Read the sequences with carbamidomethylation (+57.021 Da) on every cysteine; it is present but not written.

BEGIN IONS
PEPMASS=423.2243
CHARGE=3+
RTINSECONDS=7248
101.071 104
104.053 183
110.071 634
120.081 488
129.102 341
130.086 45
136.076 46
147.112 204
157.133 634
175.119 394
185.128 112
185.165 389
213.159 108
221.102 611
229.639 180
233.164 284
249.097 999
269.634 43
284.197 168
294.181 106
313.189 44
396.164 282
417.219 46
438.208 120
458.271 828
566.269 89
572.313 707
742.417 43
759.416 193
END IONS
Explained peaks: [(101.071, "imm(Q)"), (110.071, "imm(H)"), (120.081, "imm(F)"), (129.102, "y1-H2O"), (130.086, "y1-NH3"), (147.112, "y1"), (221.102, "a2"), (249.097, "b2"), (294.181, "y2"), (396.164, "b3"), (417.219, "precursor-H2O 3+"), (438.208, "b8 2+"), (566.269, "b5"), (759.416, "y7")]
Interpretation: (pyro)-QHFLGATHVFK
Conf.: 99%
Formula: C61H86N16O14; Calculated mass: 1266.6509 Da; Backbone bonds with an ion: 7 of 10; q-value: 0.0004; Protein match: Outer-membrane porin E (oprE, Q88R99); Order not shown by the fragments: Q1-H2, A6-H8

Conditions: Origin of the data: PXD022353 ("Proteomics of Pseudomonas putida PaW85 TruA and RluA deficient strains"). The sample originates from Pseudomonas putida KT2440. Recorded for this sample: strain: PaW85 (KT2440 isogenic); material: whole cells; genotype: wild type; medium: M9 glucose + casamino acids; time: mid-log phase. Digestion: trypsin. Measured on LTQ Orbitrap XL.